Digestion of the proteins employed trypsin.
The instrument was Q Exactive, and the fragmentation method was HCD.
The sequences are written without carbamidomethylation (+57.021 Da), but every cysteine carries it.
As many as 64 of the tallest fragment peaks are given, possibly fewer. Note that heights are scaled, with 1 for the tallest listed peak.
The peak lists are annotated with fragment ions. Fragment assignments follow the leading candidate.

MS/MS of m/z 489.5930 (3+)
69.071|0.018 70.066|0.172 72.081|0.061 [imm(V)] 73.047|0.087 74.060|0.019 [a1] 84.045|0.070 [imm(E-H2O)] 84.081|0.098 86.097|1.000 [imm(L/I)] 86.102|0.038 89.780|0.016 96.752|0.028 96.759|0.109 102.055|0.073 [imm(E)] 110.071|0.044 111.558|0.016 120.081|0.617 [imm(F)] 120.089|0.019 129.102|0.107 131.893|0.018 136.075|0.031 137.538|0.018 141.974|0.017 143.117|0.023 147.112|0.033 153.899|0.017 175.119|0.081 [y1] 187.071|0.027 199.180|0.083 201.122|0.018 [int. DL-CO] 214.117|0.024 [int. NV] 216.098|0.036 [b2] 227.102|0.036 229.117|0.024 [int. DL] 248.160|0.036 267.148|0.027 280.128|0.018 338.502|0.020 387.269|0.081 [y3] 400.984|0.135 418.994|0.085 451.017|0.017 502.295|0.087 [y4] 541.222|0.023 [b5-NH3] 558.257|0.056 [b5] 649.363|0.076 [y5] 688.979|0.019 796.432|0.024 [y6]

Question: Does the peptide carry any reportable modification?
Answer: Negative.

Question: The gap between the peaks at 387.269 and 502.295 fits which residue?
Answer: Gap of 115.026 observed, consistent with residue mass 115.027 for aspartate (D).

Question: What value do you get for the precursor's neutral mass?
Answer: Taking the proton mass 1.00728 off the m/z and then multiplying by 3 gives 1465.757 Da.

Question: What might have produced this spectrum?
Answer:
1. TNVNEIFFDLVR (confident)

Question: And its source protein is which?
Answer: small monomeric GTPase (TRIADDRAFT_55369, B3RUQ0, Trichoplax adhaerens), residues 152 to 163.

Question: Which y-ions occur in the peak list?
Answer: y1, y3, y4, y5 and y6.

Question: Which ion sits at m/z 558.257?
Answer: The m/z 558.257 peak is b5, meaning the first 5 residues (TNVNE), charge 1+.

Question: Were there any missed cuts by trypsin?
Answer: None.